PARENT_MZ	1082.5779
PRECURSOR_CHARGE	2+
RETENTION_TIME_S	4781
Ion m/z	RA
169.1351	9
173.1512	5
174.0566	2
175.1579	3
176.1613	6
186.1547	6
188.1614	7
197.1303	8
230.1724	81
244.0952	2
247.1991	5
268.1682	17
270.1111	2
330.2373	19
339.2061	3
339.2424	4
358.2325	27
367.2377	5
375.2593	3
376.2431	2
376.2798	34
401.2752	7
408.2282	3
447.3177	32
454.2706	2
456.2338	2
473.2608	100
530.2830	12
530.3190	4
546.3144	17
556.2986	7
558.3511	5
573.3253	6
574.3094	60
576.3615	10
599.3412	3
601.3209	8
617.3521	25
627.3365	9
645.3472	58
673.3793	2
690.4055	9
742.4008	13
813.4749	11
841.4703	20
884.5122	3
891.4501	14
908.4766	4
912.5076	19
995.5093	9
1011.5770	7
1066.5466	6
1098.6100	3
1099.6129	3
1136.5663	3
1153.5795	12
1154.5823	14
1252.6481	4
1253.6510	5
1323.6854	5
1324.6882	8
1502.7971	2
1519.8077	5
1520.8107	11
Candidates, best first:
1. [+229.1629]-QDTAPVAVSASW[+31.9898]NEAK[+229.1629], highly likely
Modified residues: a TMT 6/10/11-plex tag on the N-terminus, dioxidation on W12 and a TMT 6/10/11-plex tag on K16; Molecular formula: C88[13C]8H152N22[15N]2O32; Explained intensity: 87%; Source protein: Putative cell wall binding repeat 2-containing protein (Dhaf_4483, B8FWI6); Protein positions: 343-358
Peak identities:
internal-PV-CO: 169.1351
internal-PV: 197.1303
whole tag: 230.1724
internal-NE: 244.0952
internal-APV: 268.1682
a1: 330.2373
internal-APVA: 339.2061
b1: 358.2325
internal-PVAV: 367.2377
y1: 376.2798
y2: 447.3177
internal-PVAVS: 454.2706
b2-NH3: 456.2338
b2: 473.2608
a3: 546.3144
b3-H2O: 556.2986
y3-H2O: 558.3511
b3: 574.3094
y3: 576.3615
a4: 617.3521
b4-H2O: 627.3365
b4: 645.3472
y4-NH3: 673.3793
y4: 690.4055
b5: 742.4008
a6: 813.4749
b6: 841.4703
a7: 884.5122
y5-NH3: 891.4501
y5: 908.4766
b7: 912.5076
y6: 995.5093
b8: 1011.5770
y7: 1066.5466
b9: 1098.6100
b9 13C: 1099.6129
y8: 1153.5795
y8 13C: 1154.5823
y9: 1252.6481
y9 13C: 1253.6510
y10: 1323.6854
y12-NH3: 1502.7971
y12: 1519.8077

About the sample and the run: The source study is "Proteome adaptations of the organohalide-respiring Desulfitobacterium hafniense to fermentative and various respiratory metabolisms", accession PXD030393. The sample material stems from Desulfitobacterium hafniense DCB-2. Digestion protease: trypsin. Fragmentation was carried out by HCD, with Orbitrap Fusion Lumos as the instrument.